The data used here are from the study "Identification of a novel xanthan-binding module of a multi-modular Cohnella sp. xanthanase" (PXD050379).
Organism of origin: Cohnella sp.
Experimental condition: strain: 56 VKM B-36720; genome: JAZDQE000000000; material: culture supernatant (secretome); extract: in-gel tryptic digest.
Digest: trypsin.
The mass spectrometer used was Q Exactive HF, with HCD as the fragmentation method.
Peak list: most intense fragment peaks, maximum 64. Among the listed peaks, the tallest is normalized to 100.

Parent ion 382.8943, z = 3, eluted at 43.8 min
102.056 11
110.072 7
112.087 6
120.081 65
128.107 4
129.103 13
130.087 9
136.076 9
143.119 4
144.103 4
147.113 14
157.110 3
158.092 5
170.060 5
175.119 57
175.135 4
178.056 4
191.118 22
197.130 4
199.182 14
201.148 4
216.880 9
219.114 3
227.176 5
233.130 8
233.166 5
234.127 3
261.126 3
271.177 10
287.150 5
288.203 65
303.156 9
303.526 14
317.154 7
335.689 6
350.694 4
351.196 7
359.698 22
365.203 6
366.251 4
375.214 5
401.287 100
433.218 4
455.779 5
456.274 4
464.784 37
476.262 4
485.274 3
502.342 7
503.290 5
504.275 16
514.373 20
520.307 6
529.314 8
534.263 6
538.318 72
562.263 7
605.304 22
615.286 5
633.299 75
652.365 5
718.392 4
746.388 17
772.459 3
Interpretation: AFREEILIR, high
Formula: C52H87N15O14; Calculated mass: 1145.6557 Da; Error: +4.7 ppm; Intensity explained: 74%; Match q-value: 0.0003; Residues the ladder does not order: none
Annotation:
401.29: y3
633.30: b5
538.32: y8(2+)
288.20: y2
120.08: imm. F
175.12: y1
464.78: y7(2+)
191.12: a2
605.30: a5
514.37: y4
746.39: b6
199.18: IL-CO internal
102.06: imm. E
271.18: y2-NH3
529.31: y8-H2O(2+)
317.15: b5(2+)
562.26: FREE internal
112.09: imm. R-NH3
158.09: y1-NH3
615.29: b5-H2O
375.21: b3
227.18: IL internal
455.78: y7-H2O(2+)
433.22: FRE internal
201.15: y3(2+)
718.39: a6
456.27: y7-NH3(2+)
157.11: y1-H2O
219.11: b2
772.46: y6